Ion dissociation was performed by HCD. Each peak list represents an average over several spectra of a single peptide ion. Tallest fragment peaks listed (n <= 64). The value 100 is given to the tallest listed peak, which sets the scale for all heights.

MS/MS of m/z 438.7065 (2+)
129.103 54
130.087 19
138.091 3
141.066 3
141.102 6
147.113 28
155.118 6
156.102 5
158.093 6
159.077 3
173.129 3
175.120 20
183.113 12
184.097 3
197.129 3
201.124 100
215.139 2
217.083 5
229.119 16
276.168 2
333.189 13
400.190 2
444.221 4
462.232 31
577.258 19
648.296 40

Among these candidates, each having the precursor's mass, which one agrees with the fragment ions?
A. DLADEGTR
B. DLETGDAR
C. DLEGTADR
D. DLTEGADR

The answer is DLADEGTR, option A. Matching b and y ions: 7 for A, 3 for B, 4 for C and 3 for D.

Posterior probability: 99%
Ions assigned: 175.12 is y1, 276.17 is y2, 333.19 is y3, 462.23 is y4, 577.26 is y5, 648.30 is y6, 229.12 is b2, 158.09 is y1-NH3, 444.22 is y4-H2O, 201.12 is a2, 141.07 is internal GT-H2O, 159.08 is internal GT